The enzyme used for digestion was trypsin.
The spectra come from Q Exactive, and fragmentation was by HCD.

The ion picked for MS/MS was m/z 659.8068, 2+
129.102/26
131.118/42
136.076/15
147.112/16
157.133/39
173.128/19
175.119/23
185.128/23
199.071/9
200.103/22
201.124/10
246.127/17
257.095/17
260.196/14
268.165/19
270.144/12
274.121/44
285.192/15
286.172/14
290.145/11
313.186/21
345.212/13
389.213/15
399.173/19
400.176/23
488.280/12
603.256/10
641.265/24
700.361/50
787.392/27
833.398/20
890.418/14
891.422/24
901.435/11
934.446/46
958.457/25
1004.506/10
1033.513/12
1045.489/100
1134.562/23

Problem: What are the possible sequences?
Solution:
#1 LC[Carbamidomethyl]SGNSPDVVDR - 99%

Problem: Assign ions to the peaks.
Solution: 175.119 y1, 246.127 a2, 274.121 b2, 290.145 y2, 389.213 y3, 488.280 y4, 700.361 y6, 787.392 y7, 901.435 y8, 958.457 y9, 1045.489 y10

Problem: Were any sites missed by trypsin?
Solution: No.

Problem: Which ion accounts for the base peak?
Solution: The identity of the m/z 1045.489 peak is y10: the last 10 residues (SGNSPDVVDR), charge 1+.